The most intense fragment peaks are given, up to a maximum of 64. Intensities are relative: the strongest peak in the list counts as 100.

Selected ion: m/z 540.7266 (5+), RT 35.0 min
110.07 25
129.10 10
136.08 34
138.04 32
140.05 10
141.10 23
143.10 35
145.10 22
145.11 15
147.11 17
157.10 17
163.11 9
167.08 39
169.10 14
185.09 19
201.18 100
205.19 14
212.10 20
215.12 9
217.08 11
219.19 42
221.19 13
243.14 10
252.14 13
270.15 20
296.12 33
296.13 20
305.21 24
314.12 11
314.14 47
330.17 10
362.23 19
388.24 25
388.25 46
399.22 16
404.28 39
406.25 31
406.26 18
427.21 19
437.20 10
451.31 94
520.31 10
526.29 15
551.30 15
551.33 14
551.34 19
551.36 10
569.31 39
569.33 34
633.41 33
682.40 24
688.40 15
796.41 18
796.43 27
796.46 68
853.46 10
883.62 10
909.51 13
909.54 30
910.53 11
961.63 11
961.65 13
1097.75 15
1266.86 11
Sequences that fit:
1) [iTRAQ8plex]-TYLNLPSEIVPATLK[iTRAQ8plex]K[iTRAQ8plex] 0.99
PTMs: an iTRAQ 8-plex tag on the N-terminus, an iTRAQ 8-plex tag on K15 and an iTRAQ 8-plex tag on K16
Chemical formula: C104[13C]21H211N28[15N]3O33
Monoisotopic mass: 2698.6401 Da
Intensity explained: 37%
Backbone bonds with an ion: 9 of 15
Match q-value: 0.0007
Fragment matches: {"immonium Y": 136.08, "internal PAT-H2O": 252.14, "internal PAT": 270.15, "internal PSE-H2O": 296.12, "tag ion": 305.21, "internal PSE": 314.14, "internal SEI": 330.17, "b1": 406.26, "internal LPSE": 427.21, "y1": 451.31, "internal PSEIV": 526.29, "b2-H2O": 551.30, "b2": 569.33, "y6^2": 633.41, "b3": 682.40, "b4": 796.46, "y2": 883.62, "b5": 909.54, "y4": 1097.75}

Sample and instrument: The sample analysed here came from Arachis hypogaea. Sample details: run type: fraction series; material: shell; extract: high-pH reversed-phase peptide fraction; itraq channels: mixed treatment conditions. The peptides come from proteins digested with trypsin. The data come from TripleTOF 5600.